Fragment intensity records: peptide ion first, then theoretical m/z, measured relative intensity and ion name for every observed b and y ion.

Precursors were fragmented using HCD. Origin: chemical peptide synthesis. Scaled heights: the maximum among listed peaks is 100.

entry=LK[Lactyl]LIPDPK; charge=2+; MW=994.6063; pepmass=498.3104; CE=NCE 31
|m/z|I|Annotation|
|-----|-----|-----|
|147.113|11|y1|
|244.166|100|y2|
|314.207|48|b2|
|359.193|1|y3|
|425.258|1|b7(2+)|
|427.292|51|b3|
|441.768|1|y7(2+)|
|456.245|22|y4|
|540.376|7|b4|
|569.329|6|y5|
|637.428|1|b5|
|682.413|18|y6|
|752.455|1|b6|
|882.529|4|y7|

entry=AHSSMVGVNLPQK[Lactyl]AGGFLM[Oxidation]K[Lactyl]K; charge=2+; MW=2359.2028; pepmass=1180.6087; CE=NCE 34
|m/z|I|Annotation|
|-----|-----|-----|
|147.113|5|y1|
|209.103|100|b2|
|296.135|37|b3|
|347.229|31|y2|
|383.167|22|b4|
|494.264|18|y3|
|514.208|41|b5|
|607.348|8|y4|
|613.276|41|b6|
|670.298|30|b7|
|754.417|5|y5|
|769.366|24|b8|
|811.438|7|y6|
|868.460|30|y7|
|883.409|32|b9|
|939.497|19|y8|
|996.493|42|b10|
|1139.613|8|y9|
|1364.724|33|y11|
|1591.851|11|y13|
|1747.941|7|y15|

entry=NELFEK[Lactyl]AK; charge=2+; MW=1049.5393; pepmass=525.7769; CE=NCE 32
|m/z|I|Annotation|
|-----|-----|-----|
|147.113|19|y1|
|218.150|13|y2|
|244.093|83|b2|
|347.692|6|y5(2+)|
|357.177|28|b3|
|404.234|3|y6(2+)|
|418.266|38|y3|
|504.245|2|b4|
|547.309|44|y4|
|633.288|1|b5|
|694.377|100|y5|
|807.461|78|y6|
|833.404|1|b6|
|936.504|6|y7|

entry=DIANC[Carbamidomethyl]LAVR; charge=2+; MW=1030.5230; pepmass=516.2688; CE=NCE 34
|m/z|I|Annotation|
|-----|-----|-----|
|175.119|100|y1|
|229.118|42|b2|
|274.187|12|y2|
|300.155|17|b3|
|345.224|11|y3|
|458.309|8|y4|
|618.339|9|y5|
|732.382|16|y6|
|803.419|45|y7|

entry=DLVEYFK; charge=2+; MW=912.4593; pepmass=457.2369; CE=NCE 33
|m/z|I|Annotation|
|-----|-----|-----|
|147.113|37|y1|
|229.118|100|b2|
|294.181|79|y2|
|328.187|3|b3|
|457.245|67|y3|
|586.287|47|y4|
|685.356|82|y5|

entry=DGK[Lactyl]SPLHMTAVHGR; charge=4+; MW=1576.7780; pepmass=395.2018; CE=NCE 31
|m/z|I|Annotation|
|-----|-----|-----|
|173.056|11|b2|
|175.119|18|y1|
|185.103|66|y3(2+)|
|232.140|41|y2|
|234.638|15|y4(2+)|
|270.156|8|y5(2+)|
|279.132|2|b5(2+)|
|303.489|25|y8(3+)|
|320.680|9|y6(2+)|
|341.184|12|y9(3+)|
|369.199|59|y3|
|373.172|28|b3|
|373.534|40|y10(3+)|
|386.200|38|y7(2+)|
|402.545|100|y11(3+)|
|404.203|2|b7(2+)|
|454.730|78|y8(2+)|
|460.204|2|b4|
|468.268|19|y4|
|469.250|15|y12(3+)|
|511.272|18|y9(2+)|
|539.305|20|y5|
|557.257|3|b5|
|559.798|22|y10(2+)|
|603.314|23|y11(2+)|
|640.353|54|y6|
|670.341|1|b6|
|702.340|8|b13(2+)|
|703.372|1|y12(2+)|
|771.393|29|y7|
|807.400|1|b7|
|908.452|10|y8|
|1021.536|1|y9|
|1039.488|1|b9|

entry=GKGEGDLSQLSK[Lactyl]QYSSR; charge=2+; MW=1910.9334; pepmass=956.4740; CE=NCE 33
|m/z|I|Annotation|
|-----|-----|-----|
|175.119|20|y1|
|186.124|25|b2|
|243.145|4|b3|
|262.151|8|y2|
|349.183|24|y3|
|372.188|14|b4|
|429.209|4|b5|
|512.246|27|y4|
|544.236|18|b6|
|640.305|29|y5|
|657.320|14|b7|
|744.352|7|b8|
|840.421|27|y6|
|872.411|6|b9|
|927.453|77|y7|
|927.963|14|y16(2+)|
|985.495|8|b10|
|1040.537|65|y8|
|1168.596|47|y9|
|1255.628|100|y10|
|1272.643|5|b12|
|1368.712|50|y11|
|1483.739|20|y12|
|1540.760|44|y13|
|1669.803|10|y14|
|1726.824|30|y15|

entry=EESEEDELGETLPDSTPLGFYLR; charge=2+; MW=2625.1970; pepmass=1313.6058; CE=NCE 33
|m/z|I|Annotation|
|-----|-----|-----|
|175.119|100|y1|
|259.092|41|b2|
|288.203|29|y2|
|451.266|82|y3|

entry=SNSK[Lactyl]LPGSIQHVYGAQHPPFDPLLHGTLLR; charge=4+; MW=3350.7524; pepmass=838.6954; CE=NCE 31
|m/z|I|Annotation|
|-----|-----|-----|
|175.119|62|y1|
|202.082|34|b2|
|288.203|4|y2|
|289.114|28|b3|
|348.711|4|y6(2+)|
|401.287|2|y3|
|405.253|2|y7(2+)|
|489.230|29|b4|
|492.617|3|y13(3+)|
|510.322|12|y9(2+)|
|559.356|9|y5|
|602.314|8|b5|
|611.315|22|b11(2+)|
|626.315|6|b17(3+)|
|689.896|9|y12(2+)|
|696.415|8|y6|
|738.422|100|y13(2+)|
|742.381|3|b13(2+)|
|799.426|9|y21(3+)|
|806.952|3|y14(2+)|
|809.499|5|y7|
|870.439|14|b16(2+)|
|917.489|71|y25(3+)|
|935.010|5|y17(2+)|
|938.969|1|b17(2+)|
|955.184|19|y26(3+)|
|956.505|10|b9|
|1016.542|8|y18(2+)|
|1019.636|34|y9|
|1021.889|5|y27(3+)|
|1050.900|3|y28(3+)|
|1066.076|19|y19(2+)|
|1084.563|2|b10|
|1134.605|16|y20(2+)|
|1298.693|2|y23(2+)|
|1327.203|1|y24(2+)|
|1375.730|8|y25(2+)|
|1378.784|6|y12|
|1475.837|5|y13|
|1532.786|2|b28(2+)|

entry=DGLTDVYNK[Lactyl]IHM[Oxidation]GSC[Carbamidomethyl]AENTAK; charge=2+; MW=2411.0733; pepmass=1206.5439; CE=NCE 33
|m/z|I|Annotation|
|-----|-----|-----|
|147.113|44|y1|
|173.056|14|b2|
|218.150|56|y2|
|286.140|100|b3|
|319.198|71|y3|
|387.187|70|b4|
|433.241|76|y4|
|502.214|98|b5|
|562.283|29|y5|
|601.283|67|b6|
|633.320|16|y6|
|764.346|32|b7|
|878.389|18|b8|
|1078.505|56|b9|
|1328.648|27|b11|

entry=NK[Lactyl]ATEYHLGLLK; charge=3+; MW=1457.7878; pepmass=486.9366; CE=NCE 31
|m/z|I|Annotation|
|-----|-----|-----|
|147.113|100|y1|
|187.144|7|y3(2+)|
|244.129|10|b4(2+)|
|260.197|25|y2|
|315.166|53|b2|
|340.726|17|y6(2+)|
|386.203|17|b3|
|390.182|17|b6(2+)|
|422.258|24|y7(2+)|
|430.302|19|y4|
|486.779|75|y8(2+)|
|537.303|28|y9(2+)|
|543.386|24|y5|
|543.764|5|b9(2+)|
|572.822|32|y10(2+)|
|600.306|1|b10(2+)|
|672.880|2|y11(2+)|
|680.445|21|y6|
|843.509|26|y7|
|916.416|2|b7|
|972.551|12|y8|
|1073.599|5|y9|
|1086.521|1|b9|
|1144.636|1|y10|

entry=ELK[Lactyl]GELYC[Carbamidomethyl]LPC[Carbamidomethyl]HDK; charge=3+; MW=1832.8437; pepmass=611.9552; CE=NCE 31
|m/z|I|Annotation|
|-----|-----|-----|
|147.113|54|y1|
|200.103|15|y3(2+)|
|222.129|1|b3(2+)|
|243.134|37|b2|
|262.140|48|y2|
|328.645|6|y5(2+)|
|371.703|3|b6(2+)|
|399.199|100|y3|
|443.250|52|b3|
|500.271|50|b4|
|559.229|6|y4|
|589.792|7|b9(2+)|
|629.314|22|b5|
|742.398|20|b6|
|769.366|4|y6|
|905.461|15|b7|

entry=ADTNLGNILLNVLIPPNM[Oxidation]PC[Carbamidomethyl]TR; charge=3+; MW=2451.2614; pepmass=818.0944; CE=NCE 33
|m/z|I|Annotation|
|-----|-----|-----|
|175.119|22|y1|
|187.071|15|b2|
|288.119|11|b3|
|402.162|20|b4|
|515.246|71|b5|
|572.267|14|b6|
|686.310|22|b7|
|799.394|70|b8|
|912.479|43|b9|
|1025.563|41|b10|
|1139.605|79|b11|
|1238.674|100|b12|
|1351.758|16|b13|